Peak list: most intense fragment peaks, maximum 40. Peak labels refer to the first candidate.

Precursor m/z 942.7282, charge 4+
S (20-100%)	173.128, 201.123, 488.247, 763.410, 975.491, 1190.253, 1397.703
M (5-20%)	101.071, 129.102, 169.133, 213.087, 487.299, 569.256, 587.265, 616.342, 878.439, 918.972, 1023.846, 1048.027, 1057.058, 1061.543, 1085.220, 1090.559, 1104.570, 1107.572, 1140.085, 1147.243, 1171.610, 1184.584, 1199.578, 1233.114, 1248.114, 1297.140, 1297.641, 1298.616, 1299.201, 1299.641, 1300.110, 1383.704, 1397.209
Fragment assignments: {"imm. Q": 101.071, "a2": 173.128, "b2": 201.123, "int. PD": 213.087, "y5": 487.299, "y9 2+": 488.247, "b6-H2O": 569.256, "b6": 587.265, "y6": 616.342, "y7": 763.410, "y8": 878.439, "y9": 975.491, "y11": 1171.610}
Top hit: TVEDAAILLQAISGHDRKDSTSANCPVPDFEAALGR
Confidence: uncertain
Also possible: none
Observed mass: 3766.884 Da

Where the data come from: The sample is from Akkermansia muciniphila ATCC BAA-835. Experimental condition: strain: MucT (ATCC BAA-835); material: cells; medium: basal medium; treatment: vehicle control; time: 21 h. Digestion enzyme: trypsin. The instrument in this experiment was Orbitrap Exploris 480; ions were fragmented by HCD.